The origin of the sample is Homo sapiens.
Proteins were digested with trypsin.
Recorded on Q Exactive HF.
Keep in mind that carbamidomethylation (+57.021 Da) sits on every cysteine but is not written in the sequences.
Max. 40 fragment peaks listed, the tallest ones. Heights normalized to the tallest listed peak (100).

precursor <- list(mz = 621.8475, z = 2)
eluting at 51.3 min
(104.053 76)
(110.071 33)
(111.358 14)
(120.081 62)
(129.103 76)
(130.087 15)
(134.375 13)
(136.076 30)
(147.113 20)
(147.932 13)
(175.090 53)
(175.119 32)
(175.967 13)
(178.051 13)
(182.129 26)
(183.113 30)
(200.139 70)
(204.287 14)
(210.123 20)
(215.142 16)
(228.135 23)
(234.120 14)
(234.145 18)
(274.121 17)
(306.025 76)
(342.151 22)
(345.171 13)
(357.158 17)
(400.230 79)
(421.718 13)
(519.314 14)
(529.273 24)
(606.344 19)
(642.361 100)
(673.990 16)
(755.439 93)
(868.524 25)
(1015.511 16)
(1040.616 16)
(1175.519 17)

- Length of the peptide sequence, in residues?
  Residue count: 12.

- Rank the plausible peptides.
  MAATLILEPAGR
How sure: 0.99

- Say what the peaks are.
  104.05 (M immonium) | 175.09 (a2) | 175.12 (y1) | 274.12 (b3) | 357.16 (b4-H2O) | 400.23 (y4) | 529.27 (y5) | 642.36 (y6) | 755.44 (y7) | 868.52 (y8) | 1040.62 (y10)

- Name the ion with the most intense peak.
  The m/z 642.361 peak is y6, meaning the last 6 residues (LEPAGR), charge 1+.

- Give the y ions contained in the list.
  y1, y4, y5, y6, y7, y8 and y10.

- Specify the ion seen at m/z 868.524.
  The peak at m/z 868.524 is assigned to y8, which represents the last 8 residues (LILEPAGR), charge 1+.